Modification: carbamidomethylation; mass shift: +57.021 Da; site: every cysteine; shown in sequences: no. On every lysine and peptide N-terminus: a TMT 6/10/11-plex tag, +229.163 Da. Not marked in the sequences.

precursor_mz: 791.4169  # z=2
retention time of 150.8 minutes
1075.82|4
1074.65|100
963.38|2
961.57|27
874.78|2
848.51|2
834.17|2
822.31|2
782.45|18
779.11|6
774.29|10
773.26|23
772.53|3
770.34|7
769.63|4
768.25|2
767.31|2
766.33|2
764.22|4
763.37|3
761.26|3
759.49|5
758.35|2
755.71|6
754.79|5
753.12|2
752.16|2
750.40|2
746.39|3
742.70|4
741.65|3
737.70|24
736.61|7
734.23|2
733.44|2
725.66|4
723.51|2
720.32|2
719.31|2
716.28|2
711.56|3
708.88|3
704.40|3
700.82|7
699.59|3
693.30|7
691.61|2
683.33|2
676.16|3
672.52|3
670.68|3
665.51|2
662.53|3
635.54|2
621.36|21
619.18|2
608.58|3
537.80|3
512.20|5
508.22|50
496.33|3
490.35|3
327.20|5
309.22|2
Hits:
1. SSSQTQILPTQY (65%)
2. another sequence or form (35%)
Fragment ions: 1074.65 is b8; 508.22 is y4; 961.57 is b7; 621.36 is y5; 782.45 is parent-H2O 2+; 1075.82 is b8 iso1; 490.35 is y4-H2O; 848.51 is b6

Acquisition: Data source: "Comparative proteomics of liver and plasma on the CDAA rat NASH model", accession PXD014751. The material is from Rattus norvegicus. The sample: strain: Han Wistar (RjHan:WI); time: 12 weeks on diet; diet: CDAA and CSAA animals mixed in one TMT plex. Protease: trypsin. The peptide ions were fragmented by CID; the mass spectrometer was Orbitrap Fusion Lumos. Expect fragment mass errors of up to 0.5 m/z.